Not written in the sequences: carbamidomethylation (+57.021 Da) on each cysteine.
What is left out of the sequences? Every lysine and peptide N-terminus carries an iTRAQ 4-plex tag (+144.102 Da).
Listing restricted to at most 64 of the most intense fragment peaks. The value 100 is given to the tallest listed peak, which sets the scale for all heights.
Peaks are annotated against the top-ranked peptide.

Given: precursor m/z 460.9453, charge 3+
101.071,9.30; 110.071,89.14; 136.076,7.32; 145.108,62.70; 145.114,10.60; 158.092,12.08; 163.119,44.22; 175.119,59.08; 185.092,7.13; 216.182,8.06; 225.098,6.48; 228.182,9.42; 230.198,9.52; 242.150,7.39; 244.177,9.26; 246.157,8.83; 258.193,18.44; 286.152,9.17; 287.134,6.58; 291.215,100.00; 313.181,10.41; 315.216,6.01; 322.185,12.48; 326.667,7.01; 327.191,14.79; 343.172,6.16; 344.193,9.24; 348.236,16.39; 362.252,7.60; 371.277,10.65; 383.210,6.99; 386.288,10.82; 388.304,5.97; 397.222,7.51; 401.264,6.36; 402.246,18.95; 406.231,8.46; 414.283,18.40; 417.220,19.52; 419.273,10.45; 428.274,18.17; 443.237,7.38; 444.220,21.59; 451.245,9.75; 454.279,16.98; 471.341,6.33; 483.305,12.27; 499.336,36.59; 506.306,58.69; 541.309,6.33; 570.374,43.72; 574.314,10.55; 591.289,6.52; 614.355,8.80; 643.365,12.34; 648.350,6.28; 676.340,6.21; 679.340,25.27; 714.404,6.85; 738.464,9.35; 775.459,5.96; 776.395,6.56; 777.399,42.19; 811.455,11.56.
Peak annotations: 291.22 (y(1)) | 110.07 (imm. H) | 145.11 (cleaved tag) | 506.31 (y(3)) | 570.37 (b(4)) | 499.34 (b(3)) | 402.25 (y(2)-NH3) | 258.19 (b(1)) | 322.19 (y(4)^2) | 643.37 (y(4)) | 811.46 (y(6)) | 371.28 (b(2)) | 419.27 (y(2)) | 313.18 (y(4)-H2O^2) | 230.20 (a(1)) | 738.46 (b(6)) | 101.07 (imm. Q) | 406.23 (y(6)^2) | 397.22 (y(6)-H2O^2) | 242.15 (internal-LQ) | 714.40 (y(5)) | 225.10 (internal-HS) | 401.26 (y(2)-H2O) | 471.34 (a(3))
Call: LLQAPAHSQK
How sure: almost certain
PTMs: only the fixed ones | Backbone bonds with an ion: 9 of 9 | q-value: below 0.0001 | Protein match: Golgi associated RAB2 interactor family member 5B (Garin5b, L7N480) | Position in protein: 496-505 | Protein's organism: Mus musculus | Order not shown by the fragments: none

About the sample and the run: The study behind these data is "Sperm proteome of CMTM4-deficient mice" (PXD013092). Sample source (organism): Mus musculus. Recorded for this sample: material: sperm; itraq mix: Cmtm4 knockout and wild type. Cleavage enzyme: trypsin. The instrument in this experiment was Q Exactive.